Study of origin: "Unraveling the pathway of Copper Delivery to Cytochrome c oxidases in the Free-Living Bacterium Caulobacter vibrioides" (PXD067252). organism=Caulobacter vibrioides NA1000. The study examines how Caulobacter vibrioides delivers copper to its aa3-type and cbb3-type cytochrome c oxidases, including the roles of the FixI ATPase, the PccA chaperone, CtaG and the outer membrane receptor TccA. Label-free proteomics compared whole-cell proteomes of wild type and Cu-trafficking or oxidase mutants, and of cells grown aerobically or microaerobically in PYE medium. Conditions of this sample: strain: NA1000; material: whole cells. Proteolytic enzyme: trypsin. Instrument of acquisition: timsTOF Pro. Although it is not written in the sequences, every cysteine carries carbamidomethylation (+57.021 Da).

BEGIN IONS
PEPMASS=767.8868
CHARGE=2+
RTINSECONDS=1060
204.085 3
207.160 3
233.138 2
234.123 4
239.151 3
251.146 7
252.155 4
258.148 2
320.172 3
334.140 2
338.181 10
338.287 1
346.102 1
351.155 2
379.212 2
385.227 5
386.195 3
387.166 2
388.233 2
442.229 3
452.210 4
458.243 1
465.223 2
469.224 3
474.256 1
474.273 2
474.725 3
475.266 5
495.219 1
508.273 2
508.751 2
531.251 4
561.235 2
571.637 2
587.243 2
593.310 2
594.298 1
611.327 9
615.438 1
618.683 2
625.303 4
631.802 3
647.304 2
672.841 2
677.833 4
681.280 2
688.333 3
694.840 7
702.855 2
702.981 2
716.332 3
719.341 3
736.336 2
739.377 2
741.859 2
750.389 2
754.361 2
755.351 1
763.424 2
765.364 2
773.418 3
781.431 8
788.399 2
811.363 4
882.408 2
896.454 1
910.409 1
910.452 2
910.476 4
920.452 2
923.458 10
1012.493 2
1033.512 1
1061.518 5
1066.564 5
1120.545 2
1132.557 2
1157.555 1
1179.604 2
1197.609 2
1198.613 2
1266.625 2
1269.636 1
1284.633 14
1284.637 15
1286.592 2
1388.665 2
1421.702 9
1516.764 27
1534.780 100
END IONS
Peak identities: 1284.637: y10 | 1421.702: y11 | 251.146: b2 | 1388.665: b11 | 694.840: b11 2+ | 1266.625: y10-H2O | 233.138: b2-H2O | 1534.780: parent
Peptide: LHEGYRWADFLK
ID confidence: 0.75